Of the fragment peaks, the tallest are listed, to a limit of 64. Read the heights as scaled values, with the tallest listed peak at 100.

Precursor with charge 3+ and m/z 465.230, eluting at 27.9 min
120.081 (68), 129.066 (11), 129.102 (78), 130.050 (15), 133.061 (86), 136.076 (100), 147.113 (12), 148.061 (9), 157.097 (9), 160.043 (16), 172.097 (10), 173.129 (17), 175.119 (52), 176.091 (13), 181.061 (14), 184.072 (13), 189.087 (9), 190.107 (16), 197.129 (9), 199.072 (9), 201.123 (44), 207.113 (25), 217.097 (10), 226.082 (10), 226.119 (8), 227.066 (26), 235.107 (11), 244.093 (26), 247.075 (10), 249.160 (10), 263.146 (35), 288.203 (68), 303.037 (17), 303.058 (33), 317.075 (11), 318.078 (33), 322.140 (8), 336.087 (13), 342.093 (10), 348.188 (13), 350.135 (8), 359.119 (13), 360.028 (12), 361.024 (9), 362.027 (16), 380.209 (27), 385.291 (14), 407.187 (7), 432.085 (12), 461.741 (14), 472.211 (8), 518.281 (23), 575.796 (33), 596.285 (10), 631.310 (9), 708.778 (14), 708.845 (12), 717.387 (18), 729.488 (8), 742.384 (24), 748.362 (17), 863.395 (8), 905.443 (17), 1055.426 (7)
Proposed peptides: {"DQDIYGREELR": 0.99}
Mods: none
Formula: C58H92N18O22
Calculated monoisotopic mass: 1392.6634 Da
Protein: Serpin H1 (SERPINH1, P50454)
Organism: Homo sapiens
Neutral mass: 1392.668 Da
Termini: one end was not made by the enzyme
Interpreted peaks:
136.076,immonium Y
288.203,y2
175.119,y1
575.796,y9++
380.209,y6++
244.093,b2
227.066,b2-NH3
742.384,y6-NH3
518.281,y8++
905.443,y7-NH3
461.741,y7++
359.119,b3
342.093,b3-NH3
226.082,b2-H2O
631.310,y10-NH3++

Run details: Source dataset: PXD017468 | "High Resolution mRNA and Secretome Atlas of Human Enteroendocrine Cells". Organism: Homo sapiens. Conditions of this sample: material: organoid conditioned medium; treatment: forskolin; dose: 10 µM; time: 24 h secretion after 5 days differentiation; extract: 10 kDa filtrate, endogenous peptides. Digestion protease: trypsin. The peptide ions were fragmented by HCD; the mass spectrometer was Q Exactive HF.